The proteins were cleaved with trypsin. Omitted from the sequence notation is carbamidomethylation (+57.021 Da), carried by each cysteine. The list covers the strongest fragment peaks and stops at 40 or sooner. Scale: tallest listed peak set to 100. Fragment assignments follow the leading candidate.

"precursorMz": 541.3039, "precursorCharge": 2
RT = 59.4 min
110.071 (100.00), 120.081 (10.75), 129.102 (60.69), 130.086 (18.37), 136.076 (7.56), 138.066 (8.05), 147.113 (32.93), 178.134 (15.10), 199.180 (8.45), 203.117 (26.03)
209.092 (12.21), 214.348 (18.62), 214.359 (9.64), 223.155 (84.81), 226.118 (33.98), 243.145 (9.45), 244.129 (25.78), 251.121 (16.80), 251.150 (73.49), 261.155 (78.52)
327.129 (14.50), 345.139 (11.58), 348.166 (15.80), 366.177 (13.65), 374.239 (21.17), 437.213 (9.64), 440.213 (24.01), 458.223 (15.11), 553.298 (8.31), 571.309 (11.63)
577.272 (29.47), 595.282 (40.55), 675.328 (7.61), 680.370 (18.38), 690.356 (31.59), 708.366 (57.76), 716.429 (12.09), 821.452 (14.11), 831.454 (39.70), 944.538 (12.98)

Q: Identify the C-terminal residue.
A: Lysine, symbol K.

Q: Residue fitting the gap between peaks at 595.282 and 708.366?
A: The separation is 113.084, consistent with leucine or isoleucine (L/I) at residue mass 113.084.

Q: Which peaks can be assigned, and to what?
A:
- 110.07: H immonium
- 223.16: a2+
- 261.16: y2+
- 251.15: b2+
- 129.10: y1-H2O+
- 708.37: b7+
- 595.28: b6+
- 831.45: y8+
- 147.11: y1+
- 690.36: b7-H2O+
- 577.27: b6-H2O+
- 244.13: y2-NH3+
- 374.24: y3+
- 680.37: a7+
- 130.09: y1-NH3+
- 348.17: b3-H2O+
- 821.45: b8+
- 366.18: b3+
- 944.54: y9+
- 716.43: y7+
- 345.14: int(DAGT)
- 437.21: b4+
- 243.15: y2-H2O+

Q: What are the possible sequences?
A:
* HLDAGTLLNK	secure

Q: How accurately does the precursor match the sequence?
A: Using the theoretical m/z of 541.3037, one obtains an error of +0.5 ppm.